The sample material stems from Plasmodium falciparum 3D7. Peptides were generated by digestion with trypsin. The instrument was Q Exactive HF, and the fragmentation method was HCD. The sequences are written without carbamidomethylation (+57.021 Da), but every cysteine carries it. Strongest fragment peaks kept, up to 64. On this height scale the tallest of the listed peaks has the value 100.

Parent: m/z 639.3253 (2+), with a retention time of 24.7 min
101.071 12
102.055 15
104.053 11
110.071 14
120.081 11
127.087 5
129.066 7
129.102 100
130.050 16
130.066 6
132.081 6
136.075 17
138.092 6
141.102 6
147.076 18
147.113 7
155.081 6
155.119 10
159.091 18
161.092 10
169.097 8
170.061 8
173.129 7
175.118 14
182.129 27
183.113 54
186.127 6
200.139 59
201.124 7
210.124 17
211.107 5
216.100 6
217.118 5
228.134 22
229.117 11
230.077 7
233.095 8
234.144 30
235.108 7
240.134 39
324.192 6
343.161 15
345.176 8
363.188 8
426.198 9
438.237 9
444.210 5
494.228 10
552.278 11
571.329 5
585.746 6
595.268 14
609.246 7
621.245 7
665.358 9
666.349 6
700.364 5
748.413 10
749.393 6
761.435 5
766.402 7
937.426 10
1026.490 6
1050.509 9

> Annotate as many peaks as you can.
| m/z | ion |
|---|---|
| 200.14 | a2+ |
| 234.14 | y2+ |
| 228.13 | b2+ |
| 210.12 | b2-H2O+ |
| 102.06 | imm(E) |
| 343.16 | internal-LDN |
| 595.27 | y5+ |
| 101.07 | a1+ |
| 552.28 | b5-H2O+ |
| 104.05 | imm(M) |
| 494.23 | y4+ |
| 937.43 | y8+ |
| 665.36 | b6-H2O+ |
| 438.24 | b4-H2O+ |
| 1050.51 | y9+ |
| 345.18 | y3-H2O+ |
| 363.19 | y3+ |
| 766.40 | b7-H2O+ |
| 324.19 | b3-NH3+ |
| 666.35 | b6-NH3+ |
| 1026.49 | b9-H2O+ |
| 211.11 | b2-NH3+ |
| 444.21 | internal-DNLT |
| 217.12 | y2-NH3+ |

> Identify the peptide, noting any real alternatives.
QVLDNLTMEKS - 0.99

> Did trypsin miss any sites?
1, located after K10.

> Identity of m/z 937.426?
The peak at m/z 937.426 comes from y8+, that is, the last 8 residues (DNLTMEKS), charge 1+.